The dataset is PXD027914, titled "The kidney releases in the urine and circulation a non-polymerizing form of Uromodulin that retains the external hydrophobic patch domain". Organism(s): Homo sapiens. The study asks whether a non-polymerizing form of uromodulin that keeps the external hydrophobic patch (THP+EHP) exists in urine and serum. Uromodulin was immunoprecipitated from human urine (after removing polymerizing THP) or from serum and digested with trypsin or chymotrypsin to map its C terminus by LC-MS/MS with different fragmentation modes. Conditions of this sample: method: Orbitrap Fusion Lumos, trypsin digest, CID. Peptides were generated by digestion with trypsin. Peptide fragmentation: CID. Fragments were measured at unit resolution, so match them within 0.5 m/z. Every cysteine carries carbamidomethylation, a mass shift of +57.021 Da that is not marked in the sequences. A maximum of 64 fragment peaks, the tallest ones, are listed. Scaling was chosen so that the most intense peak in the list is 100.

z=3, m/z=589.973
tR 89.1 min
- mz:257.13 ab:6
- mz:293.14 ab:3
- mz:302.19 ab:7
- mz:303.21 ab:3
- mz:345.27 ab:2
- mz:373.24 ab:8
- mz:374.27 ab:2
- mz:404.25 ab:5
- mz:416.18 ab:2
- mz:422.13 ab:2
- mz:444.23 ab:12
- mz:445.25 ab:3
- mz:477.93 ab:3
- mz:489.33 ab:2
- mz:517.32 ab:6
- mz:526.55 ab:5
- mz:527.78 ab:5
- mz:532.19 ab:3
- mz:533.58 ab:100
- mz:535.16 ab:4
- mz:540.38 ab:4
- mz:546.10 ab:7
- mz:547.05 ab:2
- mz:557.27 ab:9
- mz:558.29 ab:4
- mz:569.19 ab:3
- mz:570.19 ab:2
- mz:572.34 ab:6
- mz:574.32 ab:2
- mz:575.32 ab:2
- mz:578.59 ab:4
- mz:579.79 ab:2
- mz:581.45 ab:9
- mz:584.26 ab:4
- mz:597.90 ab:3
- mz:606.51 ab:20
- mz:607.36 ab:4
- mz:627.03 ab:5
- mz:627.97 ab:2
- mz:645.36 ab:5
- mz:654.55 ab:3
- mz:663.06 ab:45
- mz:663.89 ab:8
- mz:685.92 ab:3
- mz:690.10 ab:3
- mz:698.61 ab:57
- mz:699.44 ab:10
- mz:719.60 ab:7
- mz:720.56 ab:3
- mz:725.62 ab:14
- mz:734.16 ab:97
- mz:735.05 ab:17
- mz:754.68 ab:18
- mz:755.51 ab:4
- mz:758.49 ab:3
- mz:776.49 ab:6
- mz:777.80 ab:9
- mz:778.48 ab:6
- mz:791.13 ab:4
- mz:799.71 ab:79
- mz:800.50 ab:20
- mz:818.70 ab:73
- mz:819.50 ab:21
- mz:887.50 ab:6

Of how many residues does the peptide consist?
It contains 16 residues.

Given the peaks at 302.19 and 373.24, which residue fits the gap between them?
Here the gap is 71.05, a match for alanine (A) with its residue mass of 71.04.

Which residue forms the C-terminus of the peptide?
Asparagine (N)

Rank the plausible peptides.
1) GLMAALCPHKFPAIQN (secure)

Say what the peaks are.
302.19 b3; 373.24 b4; 444.23 b5; 477.93 y8^2+; 533.58 y14^3+; 557.27 b6; 558.29 b6 isotope; 606.51 y10^2+; 663.06 y11^2+; 698.61 y12^2+; 734.16 y13^2+; 754.68 b14^2+; 799.71 y14^2+; 818.70 b15^2+

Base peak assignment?
For m/z 533.58, the assignment is y14^3+: the last 14 residues (MAALCPHKFPAIQN), charge 3+.